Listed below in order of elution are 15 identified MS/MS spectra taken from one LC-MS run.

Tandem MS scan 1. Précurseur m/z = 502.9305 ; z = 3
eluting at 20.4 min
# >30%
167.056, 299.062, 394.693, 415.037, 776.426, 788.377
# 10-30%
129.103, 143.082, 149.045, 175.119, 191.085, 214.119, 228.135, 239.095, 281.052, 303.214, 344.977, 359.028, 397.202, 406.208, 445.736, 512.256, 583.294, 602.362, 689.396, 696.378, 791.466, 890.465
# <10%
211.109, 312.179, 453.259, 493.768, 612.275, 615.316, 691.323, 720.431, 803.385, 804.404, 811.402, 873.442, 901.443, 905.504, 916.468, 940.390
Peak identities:
ion	m/z
y1	175.119
y5	583.294
b8-H2O^2	397.202
y4	512.256
y6	696.378
b8^2	406.208
b6	612.275
y2	312.179
b8	811.402
Leading candidate: AGRPDDKAIAAEHR (prob. 0.90)
Elemental formula: C62H103N23O21 | Precursor mass error: -0.1 ppm

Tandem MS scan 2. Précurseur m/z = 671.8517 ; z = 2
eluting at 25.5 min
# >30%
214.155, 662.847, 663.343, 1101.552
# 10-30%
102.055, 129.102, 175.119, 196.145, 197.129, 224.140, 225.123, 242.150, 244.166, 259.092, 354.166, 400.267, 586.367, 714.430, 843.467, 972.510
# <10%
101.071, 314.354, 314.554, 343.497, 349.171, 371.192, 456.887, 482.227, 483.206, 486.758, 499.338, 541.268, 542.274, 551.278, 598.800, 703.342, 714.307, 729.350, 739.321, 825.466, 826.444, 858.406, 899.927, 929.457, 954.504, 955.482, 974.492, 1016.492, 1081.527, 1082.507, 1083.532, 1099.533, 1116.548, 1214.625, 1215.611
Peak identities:
ion	m/z
precursor-NH3^2	663.343
precursor-H2O^2	662.847
a2	214.155
y9	1101.552
y2	244.166
y5	586.367
b2	242.150
y6	714.430
y8	972.510
y3	400.267
y7	843.467
Imm-E	102.055
b2-NH3	225.123
y1-H2O	129.102
internal EE	259.092
b2-H2O	224.140
b3-NH3	354.166
a1	101.071
b3	371.192
y9-H2O	1083.532
y4	499.338
y9^2	551.278
b4-NH3	483.206
b9-NH3	1082.507
b10^2	598.800
y9-H2O^2	542.274
b9-H2O^2	541.268
b4-H2O	482.227
y10	1214.625
y8^2	486.758
b9	1099.533
y8-H2O	954.504
y8-NH3	955.482
y7-NH3	826.444
y7-H2O	825.466
b9-H2O	1081.527
b6-H2O	739.321
Leading candidate: QLEEEQSVRPK (prob. 0.99)
Elemental formula: C56H95N17O21 | Precursor mass error: +0.0 ppm

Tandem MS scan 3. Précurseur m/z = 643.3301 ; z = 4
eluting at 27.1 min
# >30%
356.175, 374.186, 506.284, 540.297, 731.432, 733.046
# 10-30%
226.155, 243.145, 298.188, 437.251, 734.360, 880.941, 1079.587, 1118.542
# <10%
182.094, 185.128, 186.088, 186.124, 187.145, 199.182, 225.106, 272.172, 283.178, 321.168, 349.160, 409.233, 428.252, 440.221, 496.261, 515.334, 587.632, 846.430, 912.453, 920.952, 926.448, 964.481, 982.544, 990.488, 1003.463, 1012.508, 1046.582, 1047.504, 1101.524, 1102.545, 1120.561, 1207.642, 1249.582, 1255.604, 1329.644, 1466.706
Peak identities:
ion	m/z
y24^3	733.046
b4	374.186
y6	731.432
y4	506.284
b4-H2O	356.175
y10^2	540.297
b3	243.145
y19^2	880.941
y10	1079.587
internal PK	226.155
internal PGGPK	437.251
internal GPK	283.178
y19^3	587.632
internal PGGH	349.160
internal GK	186.124
y12	1207.642
y3	409.233
Leading candidate: GGKMPGGPKPGGGPGMGAPGGHPKPPHR (prob. 0.90)
Elemental formula: C111H176N38O29S2 | Precursor mass error: +0.2 ppm

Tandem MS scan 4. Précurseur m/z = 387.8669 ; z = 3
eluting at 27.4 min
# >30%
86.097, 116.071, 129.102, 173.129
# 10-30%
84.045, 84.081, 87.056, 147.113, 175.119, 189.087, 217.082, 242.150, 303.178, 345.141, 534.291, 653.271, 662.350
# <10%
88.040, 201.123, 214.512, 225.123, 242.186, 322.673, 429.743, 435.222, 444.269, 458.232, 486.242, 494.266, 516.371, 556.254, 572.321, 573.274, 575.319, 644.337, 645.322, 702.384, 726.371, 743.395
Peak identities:
ion	m/z
Imm-L/I	86.097
y1	175.119
Imm-E-H2O	84.045
y7^2	429.743
y8^2	494.266
Imm-D	88.040
y4-NH3	486.242
Leading candidate: SSEELLGDRR (prob. 0.90)
Elemental formula: C46H80N16O19 | Precursor mass error: +0.3 ppm

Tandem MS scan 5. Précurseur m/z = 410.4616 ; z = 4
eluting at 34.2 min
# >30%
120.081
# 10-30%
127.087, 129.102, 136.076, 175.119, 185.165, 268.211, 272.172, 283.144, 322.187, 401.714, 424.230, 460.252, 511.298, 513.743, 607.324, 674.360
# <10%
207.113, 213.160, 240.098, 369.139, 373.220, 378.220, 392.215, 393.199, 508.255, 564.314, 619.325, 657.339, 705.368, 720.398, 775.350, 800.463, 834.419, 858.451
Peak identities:
ion	m/z
Imm-F	120.081
y1	175.119
y2	272.172
y5	607.324
y4	460.252
internal RKPE	511.298
y3	373.220
b7	858.451
y8-H2O	834.419
Leading candidate: EFRKPEASSFSTPR (prob. 0.90)
Elemental formula: C72H111N21O23 | Precursor mass error: +0.7 ppm

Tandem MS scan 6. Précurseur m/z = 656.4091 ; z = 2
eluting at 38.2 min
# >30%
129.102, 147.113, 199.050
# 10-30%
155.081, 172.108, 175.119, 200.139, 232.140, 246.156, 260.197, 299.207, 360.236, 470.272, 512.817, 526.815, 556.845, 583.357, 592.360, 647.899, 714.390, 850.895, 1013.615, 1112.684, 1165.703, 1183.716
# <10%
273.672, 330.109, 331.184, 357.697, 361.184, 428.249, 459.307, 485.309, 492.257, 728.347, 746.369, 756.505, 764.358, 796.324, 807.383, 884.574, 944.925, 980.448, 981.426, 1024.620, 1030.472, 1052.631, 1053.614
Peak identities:
ion	m/z
y1-H2O	129.102
y1	147.113
b9^2	526.815
precursor-NH3^2	647.899
b10^2	583.357
y10^2	592.360
y2	260.197
y9^2	556.845
y10	1183.716
y8	1013.615
y9	1112.684
b2	200.139
b10	1165.703
b3	299.207
b8^2	470.272
y7	884.574
b9	1052.631
y6	756.505
a9	1024.620
b4	428.249
Leading candidate: KAVEQIRNILK (prob. 0.99)
Elemental formula: C58H106N18O16 | Precursor mass error: +0.2 ppm

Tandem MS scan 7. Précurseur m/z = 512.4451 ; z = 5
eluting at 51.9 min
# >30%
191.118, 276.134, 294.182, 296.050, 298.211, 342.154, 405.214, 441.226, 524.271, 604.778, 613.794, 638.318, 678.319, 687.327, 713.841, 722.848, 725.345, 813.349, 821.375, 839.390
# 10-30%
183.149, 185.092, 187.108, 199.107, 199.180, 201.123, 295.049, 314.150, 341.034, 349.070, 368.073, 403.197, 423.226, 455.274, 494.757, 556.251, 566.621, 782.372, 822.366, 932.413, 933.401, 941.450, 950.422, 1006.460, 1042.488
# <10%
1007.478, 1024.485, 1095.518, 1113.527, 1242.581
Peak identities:
ion	m/z
y2	294.182
y8	839.390
b13^2	722.848
b3	342.154
b12^2	687.327
y4	524.271
y3-H2O	405.214
b11^2	613.794
b13-H2O^2	713.841
b12-H2O^2	678.319
y5	638.318
y8-H2O	821.375
b7	813.349
internal FQ	276.134
y6	725.345
b4	441.226
b5	556.251
y7	782.372
y8-NH3	822.366
internal PS	185.092
y3	423.226
internal PSFA	403.197
y9-NH3	950.422
b8	941.450
internal TP	199.107
b9	1042.488
b9-H2O	1024.485
Leading candidate: FGHVDQEKTPSFAFQGGSNTEFK (prob. 0.99)
Elemental formula: C115H164N30O37 | Precursor mass error: +0.7 ppm

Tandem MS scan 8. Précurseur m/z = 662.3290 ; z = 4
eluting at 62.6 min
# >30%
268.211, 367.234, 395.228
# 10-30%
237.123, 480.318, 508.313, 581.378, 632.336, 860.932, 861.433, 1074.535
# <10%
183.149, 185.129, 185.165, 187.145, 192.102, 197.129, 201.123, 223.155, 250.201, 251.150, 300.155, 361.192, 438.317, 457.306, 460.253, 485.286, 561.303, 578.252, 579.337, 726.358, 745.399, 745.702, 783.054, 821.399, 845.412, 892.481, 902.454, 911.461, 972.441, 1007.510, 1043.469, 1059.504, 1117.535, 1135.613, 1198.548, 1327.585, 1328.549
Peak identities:
ion	m/z
b4-H2O	395.228
y6	632.336
y9	1007.510
b3	300.155
y22^3	821.399
y8	892.481
b2	185.129
y19^3	726.358
y5	561.303
y21^3	783.054
y20^2	1117.535
y4	460.253
y10	1135.613
Leading candidate: LADLGDSERQAPEEKDFLATVEGR (prob. 0.90)
Elemental formula: C112H180N32O42 | Precursor mass error: -2.4 ppm

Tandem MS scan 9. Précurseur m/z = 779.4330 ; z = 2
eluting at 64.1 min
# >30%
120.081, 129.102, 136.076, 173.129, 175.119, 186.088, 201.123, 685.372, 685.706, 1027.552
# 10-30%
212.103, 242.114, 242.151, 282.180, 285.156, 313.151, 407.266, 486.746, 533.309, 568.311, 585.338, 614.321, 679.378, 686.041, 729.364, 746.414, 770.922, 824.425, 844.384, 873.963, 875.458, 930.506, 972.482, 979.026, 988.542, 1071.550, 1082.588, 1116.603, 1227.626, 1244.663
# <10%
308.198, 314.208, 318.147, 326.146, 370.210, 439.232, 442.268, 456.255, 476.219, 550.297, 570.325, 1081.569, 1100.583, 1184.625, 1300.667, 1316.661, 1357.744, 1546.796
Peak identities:
ion	m/z
b2	201.123
a2	173.129
y1	175.119
y8	988.542
y9	1116.603
y7	875.458
y10-NH3^2	614.321
y10	1244.663
y11^2	679.378
precursor-NH3^2	770.922
y10-NH3	1227.626
y6	746.414
y4	533.309
b3	314.208
y9-NH3^2	550.297
b4	442.268
internal LQQ	370.210
b5	570.325
y11	1357.744
Leading candidate: SLLQQLENVTKER (prob. 0.99)
Elemental formula: C66H116N20O23 | Precursor mass error: -0.5 ppm

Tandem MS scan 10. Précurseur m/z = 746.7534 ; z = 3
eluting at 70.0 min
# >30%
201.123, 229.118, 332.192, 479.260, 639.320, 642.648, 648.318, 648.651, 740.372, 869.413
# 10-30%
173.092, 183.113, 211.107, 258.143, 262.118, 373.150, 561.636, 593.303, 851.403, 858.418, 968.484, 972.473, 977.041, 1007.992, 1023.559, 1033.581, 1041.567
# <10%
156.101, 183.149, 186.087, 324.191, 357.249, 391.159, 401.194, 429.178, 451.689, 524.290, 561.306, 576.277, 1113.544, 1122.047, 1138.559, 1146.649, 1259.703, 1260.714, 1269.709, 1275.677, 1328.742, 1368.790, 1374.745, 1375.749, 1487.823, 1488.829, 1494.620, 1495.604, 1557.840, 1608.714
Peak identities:
ion	m/z
b12^2	593.303
y18^2	977.041
b2	173.092
y19^2	1033.581
y3	357.249
y11	1269.709
y12	1368.790
Leading candidate: TALGDIGNKVSEELQARVPLK (prob. 0.90)
Elemental formula: C97H168N28O32 | Precursor mass error: +0.2 ppm

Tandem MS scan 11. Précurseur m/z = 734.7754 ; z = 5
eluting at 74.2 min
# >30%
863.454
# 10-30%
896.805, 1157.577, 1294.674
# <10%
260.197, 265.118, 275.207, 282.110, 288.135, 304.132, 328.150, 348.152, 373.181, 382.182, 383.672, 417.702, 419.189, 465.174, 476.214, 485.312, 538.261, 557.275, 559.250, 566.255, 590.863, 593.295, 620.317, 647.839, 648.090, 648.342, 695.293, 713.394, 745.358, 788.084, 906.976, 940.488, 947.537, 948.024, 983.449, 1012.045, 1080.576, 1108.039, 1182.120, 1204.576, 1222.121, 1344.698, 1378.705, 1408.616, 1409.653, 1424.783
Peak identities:
ion	m/z
y22^3	863.454
y22^2	1294.674
y17^2	1012.045
y18^2	1080.576
y16^2	947.537
y2	275.207
b10	983.449
y20^3	788.084
y9^2	590.863
internal PETTH	566.255
internal PET	328.150
b6	593.295
internal TAM	304.132
b14	1409.653
y11	1424.783
Leading candidate: VSASFTSTAMVPETTHEAAVIDEDVLRYQFVKK (prob. 0.90)
Elemental formula: C163H257N41O53S | Precursor mass error: +0.3 ppm

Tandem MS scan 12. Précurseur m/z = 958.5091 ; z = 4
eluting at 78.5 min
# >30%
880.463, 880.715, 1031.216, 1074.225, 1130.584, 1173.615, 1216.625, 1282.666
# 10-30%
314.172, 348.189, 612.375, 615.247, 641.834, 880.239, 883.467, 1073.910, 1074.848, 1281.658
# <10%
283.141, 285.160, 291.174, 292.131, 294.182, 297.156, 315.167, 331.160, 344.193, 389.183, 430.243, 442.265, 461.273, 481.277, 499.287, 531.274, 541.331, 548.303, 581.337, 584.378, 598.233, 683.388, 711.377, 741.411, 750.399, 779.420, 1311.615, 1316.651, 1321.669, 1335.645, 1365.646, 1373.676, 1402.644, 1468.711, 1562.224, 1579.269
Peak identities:
ion	m/z
y31^3	1130.584
y24^3	883.467
y3	348.189
b6	612.375
b3	314.172
b7	741.411
b5	499.287
y5	548.303
b4	442.265
y25-NH3^2	1373.676
b14^2	779.420
y3-NH3	331.160
y7	750.399
internal EKG	315.167
y4	461.273
b5-H2O	481.277
a6	584.378
y5-NH3	531.274
internal EKG-H2O	297.156
Leading candidate: ALEKGLEILTDMSRPVQLSDRETLLNSATTSLNSK (prob. 0.90)
Elemental formula: C162H280N46O58S | Precursor mass error: -0.6 ppm

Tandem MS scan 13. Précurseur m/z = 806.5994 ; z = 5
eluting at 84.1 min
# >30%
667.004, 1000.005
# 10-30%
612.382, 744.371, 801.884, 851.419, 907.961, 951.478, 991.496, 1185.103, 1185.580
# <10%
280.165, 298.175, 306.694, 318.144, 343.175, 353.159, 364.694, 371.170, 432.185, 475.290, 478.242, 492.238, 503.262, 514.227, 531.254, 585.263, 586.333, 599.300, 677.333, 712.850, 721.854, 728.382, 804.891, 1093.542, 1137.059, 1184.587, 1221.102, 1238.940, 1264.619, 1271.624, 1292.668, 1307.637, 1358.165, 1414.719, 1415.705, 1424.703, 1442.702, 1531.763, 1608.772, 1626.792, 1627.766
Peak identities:
ion	m/z
y16^2	1000.005
y16^3	667.004
y15^2	951.478
y13^2	851.419
y14^2	907.961
y12^2	801.884
y11^2	744.371
y16-NH3^2	991.496
y5	728.382
internal PYGNV	531.254
internal PYGN	432.185
y23^2	1358.165
y5^2	364.694
internal PSW	371.170
internal PSW-H2O	353.159
b24^2	1271.624
b13	1415.705
internal PYG	318.144
y22^2	1307.637
internal PSL-H2O	280.165
internal PSL	298.175
y26^2	1531.763
Leading candidate: AFPYGNVAFPHLTSSAPSWPSLVDTTKQWDYYARR (prob. 0.90)
Elemental formula: C188H266N48O52 | Precursor mass error: -1.0 ppm

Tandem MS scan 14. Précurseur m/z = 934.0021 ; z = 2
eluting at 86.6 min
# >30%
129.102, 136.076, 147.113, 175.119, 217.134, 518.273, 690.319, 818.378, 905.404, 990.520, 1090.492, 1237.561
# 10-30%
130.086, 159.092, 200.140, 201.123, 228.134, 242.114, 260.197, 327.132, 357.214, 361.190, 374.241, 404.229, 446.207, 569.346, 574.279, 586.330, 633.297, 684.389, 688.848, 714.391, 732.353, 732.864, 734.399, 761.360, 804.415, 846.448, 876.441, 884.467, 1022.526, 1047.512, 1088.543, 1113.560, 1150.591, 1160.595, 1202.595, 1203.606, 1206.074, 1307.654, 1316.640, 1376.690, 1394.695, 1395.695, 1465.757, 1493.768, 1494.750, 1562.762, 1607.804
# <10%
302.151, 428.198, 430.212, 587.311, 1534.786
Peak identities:
ion	m/z
a2	129.102
Imm-Y	136.076
y1	147.113
y3	374.241
y1-NH3	130.086
y2	260.197
b12-H2O^2	688.848
b14	1607.804
y11^2	684.389
b10	1160.595
y3-NH3	357.214
b11	1307.654
b9	1047.512
b13	1493.768
y12-NH3	1465.757
b12 13C	1395.695
b12	1394.695
b14^2	804.415
y15^2	884.467
b12-H2O	1376.690
Leading candidate: VGIDDVREYLFSVNIK (prob. 0.99)
Elemental formula: C85H135N21O26 | Precursor mass error: +0.5 ppm

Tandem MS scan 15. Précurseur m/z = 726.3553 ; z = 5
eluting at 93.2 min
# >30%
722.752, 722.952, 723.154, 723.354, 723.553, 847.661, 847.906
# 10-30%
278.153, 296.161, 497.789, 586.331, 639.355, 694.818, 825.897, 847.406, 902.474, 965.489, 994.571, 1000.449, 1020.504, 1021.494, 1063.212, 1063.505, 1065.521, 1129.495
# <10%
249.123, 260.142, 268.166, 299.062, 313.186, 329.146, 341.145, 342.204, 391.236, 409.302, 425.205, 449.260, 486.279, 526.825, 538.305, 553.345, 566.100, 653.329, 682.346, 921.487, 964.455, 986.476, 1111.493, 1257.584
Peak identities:
ion	m/z
precursor-NH3^5	722.952
precursor-NH3^5 13C	723.154
precursor-NH3^5 13C2	723.354
precursor-NH3^5 13C3	723.553
precursor-H2O^5	722.752
y8	1000.449
y9	1129.495
y2	278.153
y5	639.355
b3-NH3	296.161
y11^2	694.818
b3	313.186
y24^3	986.476
y4	538.305
y9-H2O	1111.493
y2-H2O	260.142
y3	391.236
b4-NH3	425.205
y10	1257.584
b6-H2O	653.329
internal AEQ	329.146
Leading candidate: QLAEQTEALAREIERLQMEMKEDDMTFLMK (prob. 0.90)
Elemental formula: C153H255N41O52S4 | Precursor mass error: -1.4 ppm

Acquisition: Biological source: Mus musculus. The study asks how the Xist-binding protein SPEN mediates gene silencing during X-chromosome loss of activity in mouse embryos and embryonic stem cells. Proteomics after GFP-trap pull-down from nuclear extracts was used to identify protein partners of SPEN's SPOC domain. Conditions of this sample: material: nuclear extract; extract: GFP-trap immunoprecipitate. Proteins were cut into peptides with trypsin. The fragmentation method was HCD, and the measurements were made on Q Exactive HF-X.